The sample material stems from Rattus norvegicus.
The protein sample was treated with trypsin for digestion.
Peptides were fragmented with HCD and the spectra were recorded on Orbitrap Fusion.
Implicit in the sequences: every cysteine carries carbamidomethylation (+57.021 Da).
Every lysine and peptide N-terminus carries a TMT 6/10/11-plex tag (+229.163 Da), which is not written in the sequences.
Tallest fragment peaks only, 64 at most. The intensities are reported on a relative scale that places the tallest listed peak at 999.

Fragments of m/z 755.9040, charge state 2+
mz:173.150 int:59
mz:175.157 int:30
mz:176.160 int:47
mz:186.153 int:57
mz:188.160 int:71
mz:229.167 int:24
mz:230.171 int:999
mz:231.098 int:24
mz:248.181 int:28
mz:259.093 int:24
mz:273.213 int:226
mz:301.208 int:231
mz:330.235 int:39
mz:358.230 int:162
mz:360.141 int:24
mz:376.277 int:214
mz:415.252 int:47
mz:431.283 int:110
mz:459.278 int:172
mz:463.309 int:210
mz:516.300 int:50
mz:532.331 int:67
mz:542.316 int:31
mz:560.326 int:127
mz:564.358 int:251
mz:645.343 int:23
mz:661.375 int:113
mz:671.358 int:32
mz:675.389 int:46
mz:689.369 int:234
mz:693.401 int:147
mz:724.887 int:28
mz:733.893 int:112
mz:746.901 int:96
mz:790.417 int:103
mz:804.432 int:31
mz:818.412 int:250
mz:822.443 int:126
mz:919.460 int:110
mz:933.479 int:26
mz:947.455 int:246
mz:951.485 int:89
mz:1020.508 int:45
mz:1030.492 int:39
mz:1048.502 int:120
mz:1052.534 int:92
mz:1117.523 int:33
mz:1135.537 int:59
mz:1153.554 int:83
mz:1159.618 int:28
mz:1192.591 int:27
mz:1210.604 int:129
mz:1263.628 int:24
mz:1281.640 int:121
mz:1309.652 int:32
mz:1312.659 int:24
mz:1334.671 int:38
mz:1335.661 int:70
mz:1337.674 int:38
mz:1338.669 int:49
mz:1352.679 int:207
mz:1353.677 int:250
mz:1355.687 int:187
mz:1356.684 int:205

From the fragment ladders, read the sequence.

Given a precursor m/z of 755.9040 and a charge of 2+, the neutral mass equals 1509.793 Da.

y ladder (C-terminus first), start = water + proton (19.018):
y1 376.277: +357.259 = K(+229.16)
y2 463.309: +87.032 = S
y3 564.358: +101.049 = T
y4 693.401: +129.043 = E
y5 822.443: +129.042 = E
y6 951.485: +129.042 = E
y7 1052.534: +101.049 = T
y9 1210.604: +158.070 = a gap (could be A + S, or G + T, in either order)
Delta mass, final y ion to intact peptide (MH+): 300.20 = A with the terminal +229.16

b series | from N-terminus | start H+ (1.007):
b1 301.208: +300.201 = A with the terminal +229.16
b2 358.230: +57.022 = G
b3 459.278: +101.048 = T
b4 560.326: +101.048 = T
b5 689.369: +129.043 = E
b6 818.412: +129.043 = E
b7 947.455: +129.043 = E
b8 1048.502: +101.047 = T
b9 1135.537: +87.035 = S
MH+ less water exceeds the last b ion by 357.25, corresponding to K(+229.16)

The peptide AGTTEEETSK is the match, with a theoretical mass of 1509.793 Da.

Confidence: 99%
Peak assignments: y1 +K 376.277, y2 +S 463.309, y3 +T 564.358, y4 +E 693.401, y5 +E 822.443, y6 +E 951.485, y7 +T 1052.534, y9 +GT 1210.604, b1 +A 301.208, b2 +G 358.230, b3 +T 459.278, b4 +T 560.326, b5 +E 689.369, b6 +E 818.412, b7 +E 947.455, b8 +T 1048.502, b9 +S 1135.537, y4-H2O 675.389, y5-H2O 804.432, y6-H2O 933.479, y9-H2O 1192.591, b4-H2O 542.316, b5-H2O 671.358, b8-H2O 1030.492, b9-H2O 1117.523, a1 273.213, a2 330.235, a3 431.283, a4 532.331, a5 661.375, a6 790.417, a7 919.460, a8 1020.508, precursor-H2O++ 746.901, int TE 231.098, int EE 259.093, int TEE 360.141, intact tag 230.171